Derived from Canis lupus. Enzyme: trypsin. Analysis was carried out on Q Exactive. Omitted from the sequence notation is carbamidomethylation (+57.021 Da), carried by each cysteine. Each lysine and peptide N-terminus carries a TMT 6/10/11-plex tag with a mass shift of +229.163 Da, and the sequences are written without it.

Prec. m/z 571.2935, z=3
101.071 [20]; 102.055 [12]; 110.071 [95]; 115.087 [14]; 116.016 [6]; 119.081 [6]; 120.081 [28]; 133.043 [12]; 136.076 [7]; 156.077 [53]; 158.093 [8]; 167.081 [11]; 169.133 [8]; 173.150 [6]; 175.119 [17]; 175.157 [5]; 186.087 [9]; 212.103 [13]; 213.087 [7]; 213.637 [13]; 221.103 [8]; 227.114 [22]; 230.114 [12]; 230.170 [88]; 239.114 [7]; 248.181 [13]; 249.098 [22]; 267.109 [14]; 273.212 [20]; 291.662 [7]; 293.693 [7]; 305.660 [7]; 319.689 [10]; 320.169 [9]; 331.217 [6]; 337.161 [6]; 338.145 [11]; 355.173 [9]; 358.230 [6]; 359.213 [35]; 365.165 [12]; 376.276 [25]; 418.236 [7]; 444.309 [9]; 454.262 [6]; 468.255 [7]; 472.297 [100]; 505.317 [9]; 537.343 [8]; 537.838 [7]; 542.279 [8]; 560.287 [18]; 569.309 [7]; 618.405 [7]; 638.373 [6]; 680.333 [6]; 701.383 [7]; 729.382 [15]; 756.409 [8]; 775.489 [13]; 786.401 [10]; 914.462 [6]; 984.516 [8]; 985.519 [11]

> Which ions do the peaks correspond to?
101.071 is imm. Q; 102.055 is imm. E; 110.071 is imm. H; 133.043 is imm. C(cam); 156.077 is y1; 227.114 is y2; 230.170 is intact tag; 331.217 is a1; 337.161 is y3-H2O; 338.145 is y3-NH3; 355.173 is y3; 359.213 is b1; 468.255 is y4; 472.297 is b2; 569.309 is y5; 680.333 is y6-NH3; 701.383 is a4; 729.382 is b4; 786.401 is b5; 914.462 is b6

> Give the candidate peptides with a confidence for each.
* ELPCGQTQTIQAH (prob. 0.99)

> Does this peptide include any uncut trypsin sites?
No, none.

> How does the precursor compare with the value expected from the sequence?
The expected m/z is 571.2927, making the error +1.4 ppm.

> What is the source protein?
Alpha-2-macroglobulin (A2M, A0A8C0PDB0), residues 467 to 479.

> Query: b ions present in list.
b1, b2, b4, b5 and b6.